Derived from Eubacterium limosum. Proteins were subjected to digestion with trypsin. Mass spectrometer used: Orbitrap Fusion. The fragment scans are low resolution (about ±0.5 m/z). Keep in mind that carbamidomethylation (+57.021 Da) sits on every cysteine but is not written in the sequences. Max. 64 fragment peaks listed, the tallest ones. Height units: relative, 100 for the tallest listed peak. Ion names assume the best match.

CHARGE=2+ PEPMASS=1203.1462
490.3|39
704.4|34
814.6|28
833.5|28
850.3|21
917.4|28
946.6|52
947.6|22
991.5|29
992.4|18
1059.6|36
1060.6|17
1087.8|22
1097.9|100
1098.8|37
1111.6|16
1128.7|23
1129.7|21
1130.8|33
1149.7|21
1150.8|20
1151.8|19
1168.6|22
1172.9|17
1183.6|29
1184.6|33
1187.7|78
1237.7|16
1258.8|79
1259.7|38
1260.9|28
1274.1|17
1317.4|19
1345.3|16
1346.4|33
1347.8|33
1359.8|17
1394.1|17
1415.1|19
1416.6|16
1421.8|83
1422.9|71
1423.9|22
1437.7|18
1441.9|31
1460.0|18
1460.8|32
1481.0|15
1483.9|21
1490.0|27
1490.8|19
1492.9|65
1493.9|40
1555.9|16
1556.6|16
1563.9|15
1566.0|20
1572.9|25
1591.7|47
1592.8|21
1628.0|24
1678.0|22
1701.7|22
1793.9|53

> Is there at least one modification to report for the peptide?
None.

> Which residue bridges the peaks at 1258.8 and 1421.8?
That is a gap of 163.0, so it matches tyrosine (Y) (residue mass 163.1).

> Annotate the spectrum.
y4 at 490.3 | y6 +TL at 704.4 | y7 +E at 833.5 | y8 +L at 946.6 | y9 +I at 1059.6 | y10 +Q at 1187.7 | y11 +A at 1258.8 | y12 +Y at 1421.8 | y13 +A at 1492.9 | y14 +A at 1563.9 | y15 +N at 1678.0 | b15 at 1572.9 | b15-NH3 at 1555.9 | a8 at 814.6 | y8 M+1 at 947.6 | y9 M+1 at 1060.6 | y11 M+1 at 1259.7 | y12 M+1 at 1422.9 | y13 M+1 at 1493.9

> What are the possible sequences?
1. VISVTIDNAAYAQILETLSQQK	near certain